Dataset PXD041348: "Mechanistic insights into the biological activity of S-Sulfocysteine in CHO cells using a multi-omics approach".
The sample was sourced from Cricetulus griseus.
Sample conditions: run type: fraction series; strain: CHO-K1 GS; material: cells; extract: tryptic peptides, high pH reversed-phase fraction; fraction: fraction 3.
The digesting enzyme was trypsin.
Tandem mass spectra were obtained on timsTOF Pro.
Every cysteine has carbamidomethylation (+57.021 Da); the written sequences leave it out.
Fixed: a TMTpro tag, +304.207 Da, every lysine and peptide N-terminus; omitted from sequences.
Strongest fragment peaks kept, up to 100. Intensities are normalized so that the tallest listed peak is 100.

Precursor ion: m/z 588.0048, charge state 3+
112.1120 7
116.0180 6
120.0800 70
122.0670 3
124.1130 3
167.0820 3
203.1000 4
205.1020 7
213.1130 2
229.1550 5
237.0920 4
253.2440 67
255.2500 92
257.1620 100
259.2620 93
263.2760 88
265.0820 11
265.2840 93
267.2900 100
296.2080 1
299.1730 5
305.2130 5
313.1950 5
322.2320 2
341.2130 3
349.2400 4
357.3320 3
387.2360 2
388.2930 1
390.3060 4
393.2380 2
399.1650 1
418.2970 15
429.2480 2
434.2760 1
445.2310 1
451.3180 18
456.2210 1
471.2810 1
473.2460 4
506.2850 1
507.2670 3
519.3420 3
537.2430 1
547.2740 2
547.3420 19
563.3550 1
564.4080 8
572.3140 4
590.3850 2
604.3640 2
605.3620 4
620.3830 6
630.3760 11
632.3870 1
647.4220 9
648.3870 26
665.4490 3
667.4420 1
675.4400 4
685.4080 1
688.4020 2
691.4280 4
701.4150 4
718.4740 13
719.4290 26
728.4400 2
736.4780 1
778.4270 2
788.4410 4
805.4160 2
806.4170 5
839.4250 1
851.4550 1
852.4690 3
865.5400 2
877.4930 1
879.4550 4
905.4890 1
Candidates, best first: {"IETACFATIK": "secure, 99%"}
Molecular formula: C67[13C]14H134N14[15N]4O22S; Theoretical neutral mass: 1760.9992 Da; Matched intensity: 23%; Residues whose order the peaks leave open: none
Peak annotations: 120.08 [immonium F] | 648.39 [b3+] | 719.43 [b4+] | 547.34 [b2+] | 451.32 [y1+] | 418.30 [b1+] | 718.47 [y4-H2O+] | 630.38 [b3-H2O+] | 564.41 [y2+] | 305.21 [cleaved tag] | 879.46 [b5+] | 390.31 [a1+] | 691.43 [a4+] | 701.42 [b4-H2O+] | 665.45 [y3+] | 519.34 [a2+] | 865.54 [y5-H2O+] | 736.48 [y4+] | 851.46 [a5+]